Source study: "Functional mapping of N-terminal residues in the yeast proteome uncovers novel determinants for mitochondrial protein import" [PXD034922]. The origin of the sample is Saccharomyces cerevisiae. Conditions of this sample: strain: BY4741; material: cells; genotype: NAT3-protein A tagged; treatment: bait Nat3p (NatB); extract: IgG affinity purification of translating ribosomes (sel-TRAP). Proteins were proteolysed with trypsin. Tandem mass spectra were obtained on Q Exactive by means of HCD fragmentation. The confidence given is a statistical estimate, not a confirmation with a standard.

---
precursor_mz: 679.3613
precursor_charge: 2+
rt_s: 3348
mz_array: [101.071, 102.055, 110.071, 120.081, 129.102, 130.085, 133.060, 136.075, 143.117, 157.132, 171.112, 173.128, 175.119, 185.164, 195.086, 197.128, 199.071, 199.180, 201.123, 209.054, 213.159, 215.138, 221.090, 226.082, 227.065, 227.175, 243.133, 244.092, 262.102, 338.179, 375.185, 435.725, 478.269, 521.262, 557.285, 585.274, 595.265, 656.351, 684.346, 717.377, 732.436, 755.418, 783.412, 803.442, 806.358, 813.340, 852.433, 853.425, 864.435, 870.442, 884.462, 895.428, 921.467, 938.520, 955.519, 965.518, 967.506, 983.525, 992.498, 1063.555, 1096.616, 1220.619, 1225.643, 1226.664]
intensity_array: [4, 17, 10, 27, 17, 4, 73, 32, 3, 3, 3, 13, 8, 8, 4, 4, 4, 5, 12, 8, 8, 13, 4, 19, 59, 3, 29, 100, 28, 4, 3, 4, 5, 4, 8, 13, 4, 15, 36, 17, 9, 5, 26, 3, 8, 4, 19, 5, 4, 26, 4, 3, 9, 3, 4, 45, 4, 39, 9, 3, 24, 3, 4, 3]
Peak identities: y2-H2O at 244.092 | y1 at 133.060 | b9-H2O at 965.518 | b9 at 983.525 | b6 at 684.346 | Y immonium at 136.075 | internal IE at 243.133 | y2 at 262.102 | b8 at 870.442 | b7 at 783.412 | b10 at 1096.616 | b8-H2O at 852.433 | E immonium at 102.055 | y6-H2O at 656.351 | internal SL-CO at 173.128 | b5 at 585.274 | internal IE-CO at 215.138 | internal SL at 201.123 | H immonium at 110.071 | y5-H2O at 557.285 | b8-NH3 at 853.425 | y7-H2O at 755.418 | internal LI-CO at 199.180 | b8++ at 435.725 | b11 at 1225.643 | b2 at 221.090 | y3 at 375.185 | internal GL-CO at 143.117 | internal LI at 227.175 | internal GL at 171.112
Possible sequences:
1) YGLNHVVSLIEN | 99%
Calculated mass: 1356.7038 Da | Precursor mass error: +3.2 ppm | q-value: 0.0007 | Source protein: Large ribosomal subunit protein eL8B (RPL8B, P29453) | Protein positions: 134-145 | Observed mass: 1356.708 Da